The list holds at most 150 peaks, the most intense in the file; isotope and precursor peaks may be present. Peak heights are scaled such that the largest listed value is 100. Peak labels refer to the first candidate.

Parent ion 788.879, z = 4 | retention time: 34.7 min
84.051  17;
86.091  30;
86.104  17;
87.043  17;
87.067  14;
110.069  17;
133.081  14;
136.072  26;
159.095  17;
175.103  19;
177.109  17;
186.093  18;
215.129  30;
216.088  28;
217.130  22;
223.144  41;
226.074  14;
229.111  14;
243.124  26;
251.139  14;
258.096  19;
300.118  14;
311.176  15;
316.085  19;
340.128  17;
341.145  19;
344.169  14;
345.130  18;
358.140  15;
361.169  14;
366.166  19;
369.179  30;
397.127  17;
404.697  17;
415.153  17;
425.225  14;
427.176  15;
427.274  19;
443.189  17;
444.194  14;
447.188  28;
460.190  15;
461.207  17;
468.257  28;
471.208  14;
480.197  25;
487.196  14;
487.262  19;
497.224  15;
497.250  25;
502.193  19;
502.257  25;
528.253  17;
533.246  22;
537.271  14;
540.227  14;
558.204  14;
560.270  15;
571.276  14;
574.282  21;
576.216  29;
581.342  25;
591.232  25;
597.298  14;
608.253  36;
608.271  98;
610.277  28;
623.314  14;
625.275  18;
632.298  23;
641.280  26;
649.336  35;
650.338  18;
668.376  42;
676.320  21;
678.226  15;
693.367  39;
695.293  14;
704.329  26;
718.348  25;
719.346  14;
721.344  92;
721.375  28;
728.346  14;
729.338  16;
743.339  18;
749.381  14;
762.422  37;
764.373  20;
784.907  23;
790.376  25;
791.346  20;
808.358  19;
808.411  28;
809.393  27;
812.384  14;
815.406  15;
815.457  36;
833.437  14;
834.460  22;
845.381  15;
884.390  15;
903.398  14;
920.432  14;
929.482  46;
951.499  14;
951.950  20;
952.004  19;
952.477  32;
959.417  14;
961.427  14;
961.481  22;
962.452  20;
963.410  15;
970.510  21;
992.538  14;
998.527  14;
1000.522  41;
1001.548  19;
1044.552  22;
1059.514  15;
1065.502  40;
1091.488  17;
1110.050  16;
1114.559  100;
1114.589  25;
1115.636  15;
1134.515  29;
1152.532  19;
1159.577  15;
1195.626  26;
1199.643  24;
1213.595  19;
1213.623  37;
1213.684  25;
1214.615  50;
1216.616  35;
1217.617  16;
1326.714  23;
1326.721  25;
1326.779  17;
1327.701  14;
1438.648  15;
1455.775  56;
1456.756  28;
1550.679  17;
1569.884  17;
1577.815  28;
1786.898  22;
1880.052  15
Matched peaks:
ion	m/z
immonium H	110.069
b3	366.166
b7²⁺	404.697
internal DSMI	447.188
y3	468.257
b9²⁺	533.246
y4	581.342
b5	608.271
y5	668.376
b6-NH3	704.329
b6	721.375
b7-NH3	791.346
y6	815.457
y7	929.482
b17-H2O²⁺	961.427
y8	1000.522
b9	1065.502
y9	1114.589
b10-H2O	1134.515
b10	1152.532
y10-H2O	1195.626
y10	1213.623
y21²⁺	1216.616
y11	1326.721
y12	1455.775
y15	1786.898
Rank 1: HIDNQISQESVDSMIEIVNANFSLVH[Carbamidomethyl]R
Chance of being right: 70%
Measured neutral mass: 3151.487 Da

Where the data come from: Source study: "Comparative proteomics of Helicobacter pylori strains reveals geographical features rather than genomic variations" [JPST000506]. Sample conditions: organism: Helicobacter pylori. Digestion was done with trypsin.